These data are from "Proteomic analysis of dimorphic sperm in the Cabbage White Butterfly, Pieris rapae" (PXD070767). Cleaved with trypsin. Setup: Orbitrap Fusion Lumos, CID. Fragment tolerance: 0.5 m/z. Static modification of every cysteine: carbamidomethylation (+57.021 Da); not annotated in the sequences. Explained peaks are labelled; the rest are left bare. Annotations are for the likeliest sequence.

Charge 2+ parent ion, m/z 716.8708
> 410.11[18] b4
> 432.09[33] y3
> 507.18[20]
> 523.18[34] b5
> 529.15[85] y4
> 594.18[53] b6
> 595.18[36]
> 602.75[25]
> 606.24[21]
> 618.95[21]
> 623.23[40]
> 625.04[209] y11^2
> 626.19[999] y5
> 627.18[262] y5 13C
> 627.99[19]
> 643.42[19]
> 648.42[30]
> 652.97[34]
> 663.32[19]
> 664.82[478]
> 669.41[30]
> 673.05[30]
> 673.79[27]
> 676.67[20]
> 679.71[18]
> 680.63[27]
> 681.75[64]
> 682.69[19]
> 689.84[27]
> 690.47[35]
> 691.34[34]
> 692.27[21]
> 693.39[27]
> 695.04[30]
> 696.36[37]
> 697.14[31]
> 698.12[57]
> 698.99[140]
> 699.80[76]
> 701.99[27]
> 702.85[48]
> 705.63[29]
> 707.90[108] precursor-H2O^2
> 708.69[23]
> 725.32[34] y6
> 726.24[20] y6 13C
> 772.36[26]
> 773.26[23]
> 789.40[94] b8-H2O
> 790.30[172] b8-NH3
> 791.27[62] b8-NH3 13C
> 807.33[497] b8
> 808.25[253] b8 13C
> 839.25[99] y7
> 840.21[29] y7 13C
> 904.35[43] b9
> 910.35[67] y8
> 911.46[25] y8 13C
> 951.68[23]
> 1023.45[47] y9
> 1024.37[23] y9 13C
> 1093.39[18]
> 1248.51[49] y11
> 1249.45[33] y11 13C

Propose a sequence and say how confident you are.
SPPQLANVPPPCR
Certainty: 99%

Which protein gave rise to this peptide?
Uncharacterized protein (PIBRA_LOCUS324, A0A9P0SHD0, Pieris brassicae), residues 262 to 274 (shared; other genes: 1).

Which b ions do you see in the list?
b4, b5, b6, b8 and b9.

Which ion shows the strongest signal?
The signal at m/z 626.19 corresponds to y5, namely the last 5 residues (PPPCR), charge 1+.

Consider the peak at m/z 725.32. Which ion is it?
The annotation at m/z 725.32 is y6, which stands for the last 6 residues (VPPPCR), charge 1+.